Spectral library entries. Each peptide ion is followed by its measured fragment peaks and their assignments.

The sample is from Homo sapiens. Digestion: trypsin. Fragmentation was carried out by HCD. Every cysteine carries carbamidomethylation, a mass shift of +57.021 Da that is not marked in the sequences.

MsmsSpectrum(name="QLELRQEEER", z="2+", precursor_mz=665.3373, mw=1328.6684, peakList=[(112.0861,4,"R-NH3 immonium"),(129.1013,8),(158.0912,4,"y1-NH3"),(175.1176,38,"y1"),(196.1429,4),(197.1270,11),(214.1534,13,"a2"),(224.1377,3,"b2-H2O"),(225.1220,4,"b2-NH3"),(242.1483,5,"b2"),(269.1230,2),(287.1334,3,"y2-NH3"),(304.1594,46,"y2"),(326.1686,1),(353.1798,3,"b3-H2O"),(354.1628,4,"b3-NH3"),(371.1896,5,"b3"),(415.1907,2,"y3-H2O"),(423.7038,1,"y6(2+)"),(433.2011,10,"y3"),(471.7338,2,"y7-NH3(2+)"),(480.2459,31,"y7(2+)"),(504.7546,1,"b8-H2O(2+)"),(544.2331,1,"y4-H2O"),(544.7676,3,"y8(2+)"),(562.2430,4,"y4"),(569.2784,2,"b9-H2O(2+)"),(647.8187,24),(656.3318,100,"prec-H2O(2+)"),(656.8251,83,"prec-NH3(2+)"),(690.3001,12,"y5"),(722.3550,1),(751.4056,1,"b6-NH3"),(785.3730,2),(793.3873,2),(829.3736,10,"y6-NH3"),(869.4800,2,"a7"),(879.4650,2,"b7-H2O"),(880.4487,4,"b7-NH3"),(897.4722,8,"b7"),(899.4502,2),(942.4572,10,"y7-NH3"),(959.4817,2,"y7"),(980.5101,2),(981.4951,1),(998.5192,7,"a8"),(1008.5020,5,"b8-H2O"),(1009.4903,7,"b8-NH3"),(1026.5137,27,"b8"),(1028.4935,3),(1071.4983,15,"y8-NH3"),(1127.5604,7,"a9"),(1137.5487,3,"b9-H2O"),(1155.5559,16,"b9"),(1173.5652,7),(1184.5836,3,"y9-NH3")])
Est. probability: 0.99

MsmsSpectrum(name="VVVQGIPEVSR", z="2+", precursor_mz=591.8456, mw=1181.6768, peakList=[(110.0712,19),(120.0807,19),(129.1021,100),(171.1491,35,"a2"),(175.1188,21,"y1"),(199.1440,35,"b2"),(226.1185,18),(228.1342,12),(230.0771,7),(244.1291,8),(254.1135,8),(285.1553,11,"y5-H2O(2+)"),(312.1552,6),(323.1345,7),(341.1451,10),(358.1720,7),(361.2193,7,"y3"),(370.2448,4),(432.2566,9),(434.2379,5,"y8-H2O(2+)"),(439.2298,7),(440.2127,5),(457.2403,14),(477.2821,6),(571.3447,7),(572.3481,9),(579.3245,24),(587.3145,56,"y5"),(604.3090,2),(629.8571,1),(645.2935,2),(648.2747,1),(700.3997,5,"y6"),(726.3926,99),(735.4125,3),(757.4194,50,"y7"),(825.4614,63),(868.4528,10,"y8-NH3"),(885.4788,29,"y8"),(893.4539,4),(949.5105,2),(953.5569,9),(981.5161,2),(982.5236,4),(984.5469,31,"y9"),(1002.5067,2),(1004.4910,1),(1008.5074,6),(1021.5175,2),(1068.5906,1),(1083.6169,2,"y10")])
Est. probability: 0.99

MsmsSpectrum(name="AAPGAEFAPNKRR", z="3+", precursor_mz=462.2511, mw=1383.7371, peakList=[(115.0858,15,"a2"),(143.0806,13,"b2"),(145.0598,10),(155.0805,12,"internal PG"),(175.1177,15,"y1"),(199.1792,10),(219.0782,3),(226.1171,5,"internal APG"),(227.1739,6),(232.0913,6),(258.1068,3,"internal GAE"),(298.1672,4),(313.6826,7),(335.7068,5,"y5(2+)"),(349.2012,2),(355.1595,4,"internal PGAE"),(362.1963,2),(371.2252,4,"y6(2+)"),(414.8922,49,"y11(3+)"),(444.7587,15,"y7(2+)"),(454.2379,24),(458.2694,20),(509.2797,12,"y8(2+)"),(544.7981,24,"y9(2+)"),(564.7963,10,"y10-NH3(2+)"),(573.3086,100,"y10(2+)"),(613.3218,5,"y11-NH3(2+)"),(621.8348,34,"y11(2+)"),(626.3580,8),(653.3831,5,"y5-NH3"),(697.3945,13),(723.3104,1),(723.3847,7),(724.4124,3,"y6-NH3"),(741.4433,2,"y6"),(810.4115,9),(824.3580,2),(871.4847,2,"y7-NH3"),(888.5142,1,"y7"),(907.4683,7),(971.5004,2),(989.5154,2),(1022.4958,2),(1086.5654,1)])
Est. probability: 0.99